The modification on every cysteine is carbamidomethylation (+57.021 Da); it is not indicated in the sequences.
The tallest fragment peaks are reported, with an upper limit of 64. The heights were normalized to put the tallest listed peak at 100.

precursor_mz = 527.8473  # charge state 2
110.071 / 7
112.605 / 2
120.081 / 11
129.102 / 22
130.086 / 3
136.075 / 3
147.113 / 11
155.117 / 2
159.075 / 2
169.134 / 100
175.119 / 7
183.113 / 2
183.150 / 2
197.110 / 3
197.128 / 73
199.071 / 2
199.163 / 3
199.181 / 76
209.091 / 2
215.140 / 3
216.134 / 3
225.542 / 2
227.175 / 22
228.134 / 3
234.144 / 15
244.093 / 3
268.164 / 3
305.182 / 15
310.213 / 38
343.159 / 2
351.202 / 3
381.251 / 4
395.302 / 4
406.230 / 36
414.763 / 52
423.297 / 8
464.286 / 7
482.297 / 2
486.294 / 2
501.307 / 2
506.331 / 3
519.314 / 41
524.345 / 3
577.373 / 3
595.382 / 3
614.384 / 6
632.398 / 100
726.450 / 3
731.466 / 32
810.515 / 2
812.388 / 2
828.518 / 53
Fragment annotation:
147.113	y(1)
234.144	y(2)
305.182	y(3)
406.230	y(4)
519.314	y(5)
632.398	y(6)
731.466	y(7)
828.518	y(8)
414.763	y(8)²⁺
227.175	b(2)
423.297	b(4)
129.102	y(1)-H2O
130.086	y(1)-NH3
216.134	y(2)-H2O
501.307	y(5)-H2O
614.384	y(6)-H2O
810.515	y(8)-H2O
199.181	a(2)
395.302	a(4)
159.075	int(AS)
169.134	int(PV-CO)
197.128	int(PV)
215.140	int(IT)
310.213	int(LPV)
524.345	int(PVIIT)
595.382	int(PVIITA)
Rank 1: LLPVIITASK
Assignment confidence: 0.99
PTMs: none | Elemental formula: C50H91N11O13 | Monoisotopic mass: 1053.6798 Da | Precursor error: +0.3 ppm | Explained intensity: 89% | Backbone bonds with an ion: 8 of 9 | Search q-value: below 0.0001 | Protein: Phosphatase PP2A regulatory subunit A/Splicing factor 3B subunit 1-like HEAT repeat domain-containing protein (LOC101267244, A0A3Q7GXD1) | Position in protein: 515-524 | Species: Solanum lycopersicum | Neutral mass: 1053.680 Da

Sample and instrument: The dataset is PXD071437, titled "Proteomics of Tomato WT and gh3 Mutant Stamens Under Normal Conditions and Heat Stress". The sample was prepared from Solanum lycopersicum. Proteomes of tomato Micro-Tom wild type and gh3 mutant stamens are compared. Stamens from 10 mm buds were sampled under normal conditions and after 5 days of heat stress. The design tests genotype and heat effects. Experimental condition: strain: Micro-Tom; material: stamens from 10 mm floral buds. Digested with trypsin. Data were collected on Q Exactive.